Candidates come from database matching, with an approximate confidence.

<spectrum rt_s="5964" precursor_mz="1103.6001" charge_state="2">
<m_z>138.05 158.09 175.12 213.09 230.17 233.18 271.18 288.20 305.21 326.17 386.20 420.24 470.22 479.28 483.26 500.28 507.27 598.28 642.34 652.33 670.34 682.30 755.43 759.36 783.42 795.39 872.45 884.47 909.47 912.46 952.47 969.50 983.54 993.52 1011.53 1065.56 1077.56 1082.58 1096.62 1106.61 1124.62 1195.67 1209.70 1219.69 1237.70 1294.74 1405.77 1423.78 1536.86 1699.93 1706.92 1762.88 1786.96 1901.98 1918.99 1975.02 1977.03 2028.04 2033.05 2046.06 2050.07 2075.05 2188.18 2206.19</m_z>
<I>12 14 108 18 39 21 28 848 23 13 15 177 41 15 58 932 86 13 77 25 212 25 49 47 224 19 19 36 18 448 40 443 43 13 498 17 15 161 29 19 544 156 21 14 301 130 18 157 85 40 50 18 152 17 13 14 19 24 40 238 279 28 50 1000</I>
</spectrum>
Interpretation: [TMTpro]-DSYIEVLLPLGSDPDLR
Confidence: 99%
Mods: a TMTpro tag on the N-terminus; Formula: C93[13C]7H161N21[15N]2O32; Calculated monoisotopic mass: 2205.1854 Da; Precursor error: +0.1 ppm; Explained intensity: 89%; Bonds covered: 13 of 16; Protein match: Acyl-CoA thioesterase 9 (Acot9, F7ETS0); Position in protein: 84-100; Organism: Rattus norvegicus; Precursor neutral mass: 2205.186 Da; Residues whose order the peaks leave open: G11-D13, P14-D15
Peak identities: 158.09 is y1-NH3, 175.12 is y1, 213.09 is internal-DP, 271.18 is y2-NH3, 288.20 is y2, 305.21 is whole tag, 326.17 is internal-PDL, 386.20 is y3-NH3, 420.24 is b1, 470.22 is internal-PLGSD, 479.28 is a2, 483.26 is y4-NH3, 500.28 is y4, 507.27 is b2, 598.28 is y5-NH3, 642.34 is a3, 652.33 is b3-H2O, 670.34 is b3, 755.43 is a4, 759.36 is y7, 783.42 is b4, 872.45 is y8, 884.47 is a5, 912.46 is b5, 952.47 is y9-NH3, 969.50 is y9, 983.54 is a6, 993.52 is b6-H2O, 1011.53 is b6, 1065.56 is y10-NH3, 1082.58 is y10, 1096.62 is a7, 1106.61 is b7-H2O, 1124.62 is b7, 1195.67 is y11, 1209.70 is a8, 1219.69 is b8-H2O, 1237.70 is b8, 1294.74 is y12, 1405.77 is y13-H2O, 1423.78 is y13, 1536.86 is y14, 1699.93 is y15, 1706.92 is b13, 1786.96 is y16, 1918.99 is b15, 2206.19 is prec

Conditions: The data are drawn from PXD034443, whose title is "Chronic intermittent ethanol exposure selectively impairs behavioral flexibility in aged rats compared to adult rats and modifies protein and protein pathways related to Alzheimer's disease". The biological source of the sample is Rattus norvegicus. Recorded for this sample: material: hippocampus; time: young adult (8 weeks old at start); tmt mix: ethanol gavage and water gavage rats; fraction: 23. Protease: trypsin. MS instrument: Q Exactive HF.